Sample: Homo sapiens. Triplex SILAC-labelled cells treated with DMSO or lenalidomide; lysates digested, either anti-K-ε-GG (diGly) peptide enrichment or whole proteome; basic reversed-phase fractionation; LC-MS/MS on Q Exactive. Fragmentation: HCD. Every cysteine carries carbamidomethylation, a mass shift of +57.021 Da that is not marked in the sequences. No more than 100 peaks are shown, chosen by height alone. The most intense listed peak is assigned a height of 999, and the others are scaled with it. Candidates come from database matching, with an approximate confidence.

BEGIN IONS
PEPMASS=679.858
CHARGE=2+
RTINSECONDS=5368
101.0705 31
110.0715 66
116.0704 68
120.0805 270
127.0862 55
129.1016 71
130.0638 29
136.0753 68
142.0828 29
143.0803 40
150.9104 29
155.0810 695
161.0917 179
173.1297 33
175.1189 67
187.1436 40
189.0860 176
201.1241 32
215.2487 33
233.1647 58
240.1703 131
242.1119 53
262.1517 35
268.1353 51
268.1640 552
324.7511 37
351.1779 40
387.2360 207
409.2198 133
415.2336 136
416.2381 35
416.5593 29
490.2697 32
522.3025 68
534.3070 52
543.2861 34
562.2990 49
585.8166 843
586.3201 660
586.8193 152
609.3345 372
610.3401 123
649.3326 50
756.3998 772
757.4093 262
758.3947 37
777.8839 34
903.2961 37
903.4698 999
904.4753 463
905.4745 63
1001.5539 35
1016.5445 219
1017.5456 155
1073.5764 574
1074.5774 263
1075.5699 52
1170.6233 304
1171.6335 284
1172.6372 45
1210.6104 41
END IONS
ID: TSPGLFFSLFSR - 99%
Mods: none
Elemental formula: C65H95N15O17
Bonds covered: 10 of 11
Protein's organism: Homo sapiens
Neutral mass: 1357.701 Da
Order taken from the database: T1-S2
Annotated peaks: imm. F = 120.0805, PG-CO internal = 127.0862, PG internal = 155.0810, a2+ = 161.0917, SL-CO internal = 173.1297, y1+ = 175.1189, b2+ = 189.0860, SL internal = 201.1241, SPG internal = 242.1119, y2+ = 262.1517, PGL internal = 268.1640, y3+ = 409.2198, PGLF internal = 415.2336, PGLF internal isotope = 416.2381, y4+ = 522.3025, PGLFF internal = 562.2990, y10++ = 585.8166, y10++ isotope = 586.3201, y10++ 2nd isotope = 586.8193, y5+ = 609.3345, y5+ isotope = 610.3401, PGLFFS internal = 649.3326, y6+ = 756.3998, y6+ isotope = 757.4093, y7+ = 903.4698, y7+ isotope = 904.4753, y7+ 2nd isotope = 905.4745, y8+ = 1016.5445, y8+ isotope = 1017.5456, y9+ = 1073.5764, y9+ isotope = 1074.5774, y10+ = 1170.6233, y10+ isotope = 1171.6335, y10+ 2nd isotope = 1172.6372